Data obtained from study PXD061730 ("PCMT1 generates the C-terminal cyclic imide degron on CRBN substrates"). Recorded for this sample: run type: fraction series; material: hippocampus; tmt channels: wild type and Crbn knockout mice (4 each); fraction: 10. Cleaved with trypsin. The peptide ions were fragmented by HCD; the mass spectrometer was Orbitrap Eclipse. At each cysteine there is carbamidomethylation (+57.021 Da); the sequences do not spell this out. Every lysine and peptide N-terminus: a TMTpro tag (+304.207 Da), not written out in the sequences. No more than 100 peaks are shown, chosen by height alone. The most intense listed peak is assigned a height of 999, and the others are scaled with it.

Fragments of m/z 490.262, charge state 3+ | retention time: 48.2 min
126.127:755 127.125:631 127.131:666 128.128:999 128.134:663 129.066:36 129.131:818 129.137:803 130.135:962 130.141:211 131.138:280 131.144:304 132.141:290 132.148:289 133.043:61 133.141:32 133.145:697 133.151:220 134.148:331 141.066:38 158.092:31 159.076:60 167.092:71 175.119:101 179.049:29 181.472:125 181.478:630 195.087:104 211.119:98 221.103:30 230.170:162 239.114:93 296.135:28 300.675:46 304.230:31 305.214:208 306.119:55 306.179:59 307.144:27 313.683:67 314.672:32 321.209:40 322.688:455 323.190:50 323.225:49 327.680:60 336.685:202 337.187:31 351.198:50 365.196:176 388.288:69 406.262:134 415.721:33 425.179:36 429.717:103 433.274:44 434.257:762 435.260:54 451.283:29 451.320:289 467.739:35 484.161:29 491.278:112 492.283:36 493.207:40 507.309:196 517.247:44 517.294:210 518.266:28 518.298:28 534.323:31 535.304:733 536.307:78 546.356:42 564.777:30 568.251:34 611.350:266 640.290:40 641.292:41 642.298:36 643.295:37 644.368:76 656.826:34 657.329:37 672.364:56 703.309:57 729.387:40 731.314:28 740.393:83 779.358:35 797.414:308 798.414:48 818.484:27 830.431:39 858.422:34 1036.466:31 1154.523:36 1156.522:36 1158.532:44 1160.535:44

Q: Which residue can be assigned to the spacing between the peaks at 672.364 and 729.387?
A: The gap is 57.023, which matches glycine (G), residue mass 57.021.

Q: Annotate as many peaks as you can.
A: y1+ +K 451.320; y2+ +C 611.350; y2++ 306.179; y3+ +E 740.393; y4+ +G 797.414; y5++ +H 467.739; y6++ +T 518.266; b1+ +E 434.257; b2+ +T 535.304; b3+ +H 672.364; b3++ 336.685; b4+ +G 729.387; b4++ 365.196; b5+ +E 858.422; b5++ 429.717; b2-H2O+ 517.294; b3-H2O++ 327.680; a1+ 406.262; a2+ 507.309; a3+ 644.368; a5+ 830.431; internal HG-CO 167.092; internal HG 195.087; internal TH-CO 211.119; internal TH-H2O 221.103; internal TH 239.114; internal THG 296.135; internal THGE 425.179; internal HGEC 484.161; imm C(cam) 133.043; whole tag 305.214; reporter ion 126.127; reporter ion 127.125; reporter ion 127.131; reporter ion 128.128; reporter ion 128.134; reporter ion 129.131; reporter ion 129.137; reporter ion 130.135; reporter ion 130.141; reporter ion 131.138; reporter ion 131.144; reporter ion 132.141; reporter ion 132.148; reporter ion 133.141; reporter ion 133.145; reporter ion 133.151; reporter ion 134.148; b3++ isotope 337.187; b1+ isotope 435.260; b2-H2O+ isotope 518.298; b2+ isotope 536.307; y4+ isotope 798.414

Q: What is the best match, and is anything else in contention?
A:
  ETHGECK | near certain

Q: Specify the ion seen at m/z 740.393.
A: That's y3+ at m/z 740.393, in other words the last 3 residues (ECK), charge 1+.

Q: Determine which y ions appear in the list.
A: y1, y2, y3, y4, y5 and y6.

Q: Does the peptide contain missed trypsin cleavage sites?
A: No, none.

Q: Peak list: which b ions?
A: b1, b2, b3, b4 and b5.